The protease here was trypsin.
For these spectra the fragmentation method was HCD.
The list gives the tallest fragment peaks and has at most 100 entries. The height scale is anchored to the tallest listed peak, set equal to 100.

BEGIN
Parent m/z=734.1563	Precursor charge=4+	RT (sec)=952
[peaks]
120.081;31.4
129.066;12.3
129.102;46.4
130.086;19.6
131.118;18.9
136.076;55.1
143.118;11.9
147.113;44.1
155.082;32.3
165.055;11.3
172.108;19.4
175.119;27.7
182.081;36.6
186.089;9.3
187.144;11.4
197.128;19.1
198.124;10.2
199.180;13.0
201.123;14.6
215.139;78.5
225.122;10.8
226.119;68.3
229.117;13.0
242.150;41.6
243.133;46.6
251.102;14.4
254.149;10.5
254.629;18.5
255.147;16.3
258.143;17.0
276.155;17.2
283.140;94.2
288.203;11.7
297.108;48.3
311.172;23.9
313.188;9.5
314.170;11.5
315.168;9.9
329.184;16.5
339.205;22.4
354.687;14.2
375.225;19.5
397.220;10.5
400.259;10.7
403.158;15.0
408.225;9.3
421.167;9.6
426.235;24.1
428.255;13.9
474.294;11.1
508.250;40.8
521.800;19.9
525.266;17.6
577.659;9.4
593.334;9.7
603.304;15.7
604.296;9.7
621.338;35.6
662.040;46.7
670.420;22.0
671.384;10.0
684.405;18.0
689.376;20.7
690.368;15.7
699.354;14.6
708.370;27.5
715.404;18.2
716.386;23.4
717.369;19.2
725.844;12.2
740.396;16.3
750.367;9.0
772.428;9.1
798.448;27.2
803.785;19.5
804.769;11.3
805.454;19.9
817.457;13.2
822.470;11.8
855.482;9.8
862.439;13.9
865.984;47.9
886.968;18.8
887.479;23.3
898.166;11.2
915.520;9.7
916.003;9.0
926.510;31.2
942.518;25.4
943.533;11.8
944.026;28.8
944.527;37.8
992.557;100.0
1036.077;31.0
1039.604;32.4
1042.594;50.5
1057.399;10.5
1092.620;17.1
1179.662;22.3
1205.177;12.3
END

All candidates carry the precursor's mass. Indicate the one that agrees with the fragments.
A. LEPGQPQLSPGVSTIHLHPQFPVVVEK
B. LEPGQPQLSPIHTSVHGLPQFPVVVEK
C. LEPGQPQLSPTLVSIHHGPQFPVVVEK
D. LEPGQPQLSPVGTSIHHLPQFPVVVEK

LEPGQPQLSPGVSTIHLHPQFPVVVEK, choice A.

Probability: 0.99
Explained peaks: [(147.11, "y1"), (276.16, "y2"), (375.23, "y3"), (474.29, "y4"), (670.42, "y6"), (1042.59, "y9"), (521.80, "y9^2"), (1179.66, "y10"), (715.40, "y12^2"), (822.47, "y14^2"), (865.98, "y15^2"), (577.66, "y15^3"), (915.52, "y16^2"), (944.03, "y17^2"), (992.56, "y18^2"), (662.04, "y18^3"), (1036.08, "y19^2"), (1092.62, "y20^2"), (1205.18, "y22^2"), (803.79, "y22^3"), (243.13, "b2"), (525.27, "b5"), (129.10, "y1-18"), (130.09, "y1-17"), (258.14, "y2-18"), (225.12, "b2-18"), (215.14, "a2"), (254.15, "int(PGV)"), (283.14, "int(PGQ)"), (311.17, "int(QLS-18)"), (329.18, "int(QLS)"), (339.21, "int(PQL)"), (426.24, "int(PQLS)"), (508.25, "int(PGQPQ)"), (621.34, "int(PGQPQL)"), (120.08, "Imm-F"), (944.53, "y17^2 M+1")]